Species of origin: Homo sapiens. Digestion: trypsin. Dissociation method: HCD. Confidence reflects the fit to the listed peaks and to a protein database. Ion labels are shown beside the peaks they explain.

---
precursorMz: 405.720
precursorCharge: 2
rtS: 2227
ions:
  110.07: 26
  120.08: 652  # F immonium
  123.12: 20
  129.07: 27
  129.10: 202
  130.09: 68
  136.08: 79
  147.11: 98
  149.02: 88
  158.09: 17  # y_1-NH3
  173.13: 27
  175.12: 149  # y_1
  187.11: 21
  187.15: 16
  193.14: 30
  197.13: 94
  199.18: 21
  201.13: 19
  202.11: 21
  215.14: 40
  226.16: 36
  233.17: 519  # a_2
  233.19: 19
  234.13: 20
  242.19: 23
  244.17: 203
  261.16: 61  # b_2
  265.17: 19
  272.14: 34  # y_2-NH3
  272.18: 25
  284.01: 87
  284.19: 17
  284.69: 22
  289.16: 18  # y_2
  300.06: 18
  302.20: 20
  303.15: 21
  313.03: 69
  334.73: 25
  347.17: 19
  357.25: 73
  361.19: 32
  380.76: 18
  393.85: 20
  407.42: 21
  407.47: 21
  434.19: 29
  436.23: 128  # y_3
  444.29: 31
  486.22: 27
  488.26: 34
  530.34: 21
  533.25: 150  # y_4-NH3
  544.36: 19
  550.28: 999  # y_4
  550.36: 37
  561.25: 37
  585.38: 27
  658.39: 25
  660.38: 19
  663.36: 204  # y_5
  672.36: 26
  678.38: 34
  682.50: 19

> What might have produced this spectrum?
FINFNR
Reliability: 0.98

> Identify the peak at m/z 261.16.
m/z: 261.16 | Ion: b_2 | Description: the first 2 residues (FI), charge 1+

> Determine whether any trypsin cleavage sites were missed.
None.